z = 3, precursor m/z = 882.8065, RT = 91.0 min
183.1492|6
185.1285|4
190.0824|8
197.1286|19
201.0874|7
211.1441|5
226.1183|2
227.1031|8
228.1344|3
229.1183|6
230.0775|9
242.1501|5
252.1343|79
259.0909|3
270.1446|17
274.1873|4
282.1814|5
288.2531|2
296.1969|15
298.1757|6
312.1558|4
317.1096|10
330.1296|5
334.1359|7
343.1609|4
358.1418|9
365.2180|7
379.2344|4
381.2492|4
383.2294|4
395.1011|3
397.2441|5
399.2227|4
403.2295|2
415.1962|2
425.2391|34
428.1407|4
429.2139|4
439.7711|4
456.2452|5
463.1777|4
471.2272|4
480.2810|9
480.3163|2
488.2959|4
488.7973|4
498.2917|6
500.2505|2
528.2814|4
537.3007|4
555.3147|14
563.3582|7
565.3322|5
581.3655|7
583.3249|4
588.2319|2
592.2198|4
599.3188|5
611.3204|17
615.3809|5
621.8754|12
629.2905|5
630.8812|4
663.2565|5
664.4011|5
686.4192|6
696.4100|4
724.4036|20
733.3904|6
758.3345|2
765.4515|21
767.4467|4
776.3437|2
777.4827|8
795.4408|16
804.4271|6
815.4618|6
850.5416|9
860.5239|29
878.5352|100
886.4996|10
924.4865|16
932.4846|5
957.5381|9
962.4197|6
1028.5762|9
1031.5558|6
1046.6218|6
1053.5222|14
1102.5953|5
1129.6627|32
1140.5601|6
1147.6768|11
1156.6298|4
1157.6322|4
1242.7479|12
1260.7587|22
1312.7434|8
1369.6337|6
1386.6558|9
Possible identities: {"TPVTVGPLLPATIPVVEWLAEESGNG": "99%"}
Elemental formula: C121H192N28O38
Calculated mass: 2645.3952 Da
Precursor error: +0.9 ppm
Matched intensity: 62%
Protein: 8-oxo-dGTP diphosphatase (H16_A3261, Q0K6N6)
Location: 123-148
Protein's organism: Cupriavidus necator
Observed mass: 2645.398 Da
Residues the ladder does not order: T1-V3, P7-L8, P10-A11, P14-E17, S23-G24, N25-G26
Peaks accounted for: 190.0824 -> y_2 +NG, 334.1359 -> y_4 +SG, 463.1777 -> y_5 +E, 592.2198 -> y_6 +E, 663.2565 -> y_7 +A, 776.3437 -> y_8 +L, 962.4197 -> y_9 +W, 1386.6558 -> y_13, 298.1757 -> b_3 +TPV, 399.2227 -> b_4 +T, 498.2917 -> b_5 +V, 555.3147 -> b_6 +G, 765.4515 -> b_8 +PL, 878.5352 -> b_9 +L, 1046.6218 -> b_11 +PA, 1147.6768 -> b_12 +T, 1260.7587 -> b_13 +I, 230.0775 -> y_3-NH3, 317.1096 -> y_4-NH3, 758.3345 -> y_8-H2O, 1369.6337 -> y_13-NH3, 480.2810 -> b_5-H2O, 537.3007 -> b_6-H2O, 860.5239 -> b_9-H2O, 1129.6627 -> b_12-H2O, 1242.7479 -> b_13-H2O, 850.5416 -> a_9, 252.1343 -> internal PAT-H2O, 270.1446 -> internal PAT, 282.1814 -> internal LPA, 296.1969 -> internal PVV, 330.1296 -> internal AEE, 381.2492 -> internal GPLL, 383.2294 -> internal LPAT, 397.2441 -> internal PVTV, 415.1962 -> internal VEW, 425.2391 -> internal PVVE, 429.2139 -> internal EWL, 500.2505 -> internal EWLA, 528.2814 -> internal VEWL, 611.3204 -> internal PVVEW, 724.4036 -> internal PVVEWL

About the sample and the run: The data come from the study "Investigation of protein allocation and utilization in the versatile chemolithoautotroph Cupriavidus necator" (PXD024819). The sample was obtained from Cupriavidus necator H16. Recorded for this sample: strain: H16 (DSM 428); genome: GCA_000009285.2; material: whole cells; setting: chemostat steady state; medium: minimal medium, ammonium limitation (fructose carbon source); dilution rate: 0.25 per hour. Digestion: trypsin. Fragment spectra were generated by HCD and measured on Q Exactive HF.